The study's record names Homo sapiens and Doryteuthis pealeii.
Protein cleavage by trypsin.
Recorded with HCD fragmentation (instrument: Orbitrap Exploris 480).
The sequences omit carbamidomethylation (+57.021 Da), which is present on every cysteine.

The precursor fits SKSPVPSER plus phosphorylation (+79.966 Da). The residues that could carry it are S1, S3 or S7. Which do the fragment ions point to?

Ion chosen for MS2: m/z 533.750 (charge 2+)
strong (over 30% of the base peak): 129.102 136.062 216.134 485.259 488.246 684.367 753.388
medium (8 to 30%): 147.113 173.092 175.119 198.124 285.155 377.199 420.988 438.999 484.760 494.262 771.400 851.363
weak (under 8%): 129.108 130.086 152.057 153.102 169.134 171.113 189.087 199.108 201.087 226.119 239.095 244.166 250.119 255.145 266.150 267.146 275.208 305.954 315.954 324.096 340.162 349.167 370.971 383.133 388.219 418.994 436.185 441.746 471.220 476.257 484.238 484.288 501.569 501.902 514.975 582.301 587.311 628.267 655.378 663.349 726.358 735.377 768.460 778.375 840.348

The evidence from b_2 at 216.134 and y_7 at 851.363 fits S3 and not S1. The ion evidence from b_3 at 383.133, y_4 at 488.246 and y_6 at 684.367 matches a modified S3 and not a modification on S7. It is on S3, making the peptide SKS(ph)PVPSER.

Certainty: high, 99%
Peak labels: 175.119 = y_1, 198.124 = b_2-H2O, 199.108 = b_2-NH3, 216.134 = b_2, 285.155 = b_3-H3PO4, 377.199 = y_7-H3PO4^2+, 383.133 = b_3, 471.220 = y_4-NH3, 484.760 = parent-H3PO4^2+, 488.246 = y_4, 587.311 = y_5, 684.367 = y_6, 753.388 = y_7-H3PO4, 851.363 = y_7